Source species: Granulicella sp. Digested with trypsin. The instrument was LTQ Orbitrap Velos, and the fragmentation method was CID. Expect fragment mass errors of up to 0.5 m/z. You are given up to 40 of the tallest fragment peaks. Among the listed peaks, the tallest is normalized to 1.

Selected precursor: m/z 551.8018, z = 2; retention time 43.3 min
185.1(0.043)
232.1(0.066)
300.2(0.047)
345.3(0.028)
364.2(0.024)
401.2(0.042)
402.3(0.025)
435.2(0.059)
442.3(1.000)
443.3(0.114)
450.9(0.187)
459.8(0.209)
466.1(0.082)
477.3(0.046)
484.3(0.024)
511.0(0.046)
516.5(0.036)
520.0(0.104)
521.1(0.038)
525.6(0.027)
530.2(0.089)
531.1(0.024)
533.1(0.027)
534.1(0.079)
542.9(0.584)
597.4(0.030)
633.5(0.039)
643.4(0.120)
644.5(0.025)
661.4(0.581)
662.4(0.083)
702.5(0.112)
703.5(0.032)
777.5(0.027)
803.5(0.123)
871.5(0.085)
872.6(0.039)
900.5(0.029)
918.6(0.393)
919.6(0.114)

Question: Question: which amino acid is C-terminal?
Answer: That is arginine (R).

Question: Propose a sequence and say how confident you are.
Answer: AIDTM(+15.99)IPIGR (99%)

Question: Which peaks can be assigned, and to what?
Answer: y2+ (232.1), y3+ (345.3), y4+ (442.3), y6+ (702.5), y7+ (803.5), y8+ (918.6), y8++ (459.8), y9++ (516.5), b2+ (185.1), b3+ (300.2), b4+ (401.2), b6+ (661.4), b8+ (871.5), y8-H2O+ (900.5), y8-H2O++ (450.9), b5-H2O+ (530.2), b6-H2O+ (643.4), prec-H2O++ (542.9), y4+ isotope (443.3), b5-H2O+ isotope (531.1), b6-H2O+ isotope (644.5), b6+ isotope (662.4), y6+ isotope (703.5), b8+ isotope (872.6), y8+ isotope (919.6)

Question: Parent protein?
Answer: ATP synthase subunit alpha (atpA, A0A7W7Z9Q5, Granulicella aggregans), residues 153 to 162 (shared; other genes: 1).

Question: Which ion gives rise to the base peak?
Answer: For m/z 442.3, the assignment is y4+: the last 4 residues (PIGR), charge 1+.

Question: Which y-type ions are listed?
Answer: y2, y3, y4, y6, y7, y8 and y9.